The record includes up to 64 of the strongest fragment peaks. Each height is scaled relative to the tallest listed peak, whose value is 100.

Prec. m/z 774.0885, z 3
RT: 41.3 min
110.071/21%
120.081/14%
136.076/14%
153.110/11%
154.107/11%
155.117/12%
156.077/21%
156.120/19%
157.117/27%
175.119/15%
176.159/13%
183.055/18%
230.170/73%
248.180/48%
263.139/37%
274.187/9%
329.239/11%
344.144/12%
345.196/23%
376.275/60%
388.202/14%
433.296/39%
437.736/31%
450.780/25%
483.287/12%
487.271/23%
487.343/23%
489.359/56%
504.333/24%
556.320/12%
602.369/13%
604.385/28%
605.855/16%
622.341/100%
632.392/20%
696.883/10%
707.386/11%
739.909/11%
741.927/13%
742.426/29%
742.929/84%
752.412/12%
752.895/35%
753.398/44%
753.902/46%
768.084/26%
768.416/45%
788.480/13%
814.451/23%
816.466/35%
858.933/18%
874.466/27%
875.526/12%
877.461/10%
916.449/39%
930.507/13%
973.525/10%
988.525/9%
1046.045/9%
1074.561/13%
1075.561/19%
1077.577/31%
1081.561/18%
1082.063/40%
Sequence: (+229.16)-DLSK(+229.16)PM(+15.99)D(-18.01)FNPDDIK(+229.16) (0.50) / (+229.16)-DLS(-18.01)K(+229.16)PM(+15.99)DFNPDDIK(+229.16) (0.35) / something else (0.15)
Protein match: Periplasmic [NiFe] hydrogenase large subunit (DQK91_07035, A0A6P1ZIP9)
Interpreted peaks (top candidate):
120.08: immonium F
230.17: intact tag
344.14: internal DDI
345.20: b1
376.28: y1
489.36: y2
604.39: y3
622.34: b7++
752.90: b9++
753.40: b9++ 13C
753.90: b9++ 13C2
768.08: p-H2O+++
768.42: p-NH3+++
816.47: y5
858.93: b11++
916.45: b12++
930.51: y6
988.53: y13++
1077.58: y7

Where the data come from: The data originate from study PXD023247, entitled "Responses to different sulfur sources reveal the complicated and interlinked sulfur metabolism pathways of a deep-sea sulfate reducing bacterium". Organism of origin: Oceanidesulfovibrio marinus. A sulfate-reducing bacterium isolated from deep-sea cold seep sediment was grown in sulfate-reducing medium with different added sulfur sources (sulfate, thiosulfate, sulfite, sulfide) or incubated in situ at a cold seep versus the laboratory, and its proteome was compared by TMT-labelled quantitative proteomics. The runs are high-pH reverse-phase fractions of a pooled TMT-labelled peptide mixture. Experimental condition: run type: fraction series; strain: CS1; material: cells. The proteins were cleaved with trypsin. The fragmentation method was HCD, and the measurements were made on Q Exactive Plus.